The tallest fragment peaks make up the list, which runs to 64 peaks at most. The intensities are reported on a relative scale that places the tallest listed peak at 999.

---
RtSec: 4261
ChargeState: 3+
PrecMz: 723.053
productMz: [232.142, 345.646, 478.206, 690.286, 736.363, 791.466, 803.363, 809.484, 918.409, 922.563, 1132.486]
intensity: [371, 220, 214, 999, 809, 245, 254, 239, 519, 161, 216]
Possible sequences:
#1 ELKPDLILLDVDLPDMDGR [0.99]
Chemical formula: C95H159N23O32S
Source protein: Two-component response regulator cenR (cenR, A0A0H3CEJ4)
Position in protein: 47-65
Species: Caulobacter vibrioides
Order taken from the database: E1-L6, D10-V11, P14-D15, M16-D17, G18-R19
Peak labels: y6 (690.29), y13^2+ (736.36), y8 (918.41), y2 (232.14), y7 (803.36), b7-H2O (791.47), b7 (809.48), y6^2+ (345.65), y10 (1132.49), y4 (478.21), b8 (922.56)

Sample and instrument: The material is from Caulobacter vibrioides. Sample details: strain: NA1000 derivative; material: cells; extract: anti-FLAG co-immunoprecipitation after formaldehyde crosslinking. The peptides result from digestion with trypsin. MS2 spectra: HCD, acquired on Q Exactive Plus.